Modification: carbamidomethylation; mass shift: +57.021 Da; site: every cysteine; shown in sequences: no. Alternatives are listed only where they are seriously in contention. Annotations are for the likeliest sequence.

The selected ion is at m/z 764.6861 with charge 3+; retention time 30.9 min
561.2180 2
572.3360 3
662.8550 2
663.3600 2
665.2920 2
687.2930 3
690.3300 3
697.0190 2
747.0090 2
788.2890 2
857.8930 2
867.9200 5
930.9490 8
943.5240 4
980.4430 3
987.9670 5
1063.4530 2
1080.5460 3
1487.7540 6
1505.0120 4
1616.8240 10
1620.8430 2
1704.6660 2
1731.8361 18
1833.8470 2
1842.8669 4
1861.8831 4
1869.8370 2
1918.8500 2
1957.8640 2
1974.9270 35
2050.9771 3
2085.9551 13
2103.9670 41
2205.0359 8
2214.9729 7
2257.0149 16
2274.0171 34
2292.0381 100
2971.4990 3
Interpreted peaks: 2292.0381 is prec, 2103.9670 is y(17), 1974.9270 is y(16), 1731.8361 is y(14), 2085.9551 is y(17)-H2O, 1616.8240 is y(13), 2205.0359 is y(18), 930.9490 is y(15) 2+, 1487.7540 is y(12), 987.9670 is y(16) 2+, 1842.8669 is y(15)-H2O, 943.5240 is y(8), 572.3360 is y(5), 561.2180 is b(5), 857.8930 is y(14)-NH3 2+, 1957.8640 is y(16)-NH3, 663.3600 is y(11) 2+ iso1, 662.8550 is y(11) 2+
Best match: STENEDEYMIHELEPLTNK, 0.99
Modifications: none | Precursor error: +4.4 ppm | Intensity explained: 72% | Bonds covered: 10 of 18

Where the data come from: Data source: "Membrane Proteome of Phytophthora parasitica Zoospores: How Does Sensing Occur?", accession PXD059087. In terms of species, the sample is from Phytophthora nicotianae. Sample details: material: zoospore flagella membrane fraction; time: zoospore stage; medium: V8 liquid medium, then 2% water agar for 7 days, zoospores released in water; extract: membrane-enriched (Mem-PER), SDS-PAGE gel band in-gel tryptic digest. Digestion: trypsin. MS/MS acquired on timsTOF Pro.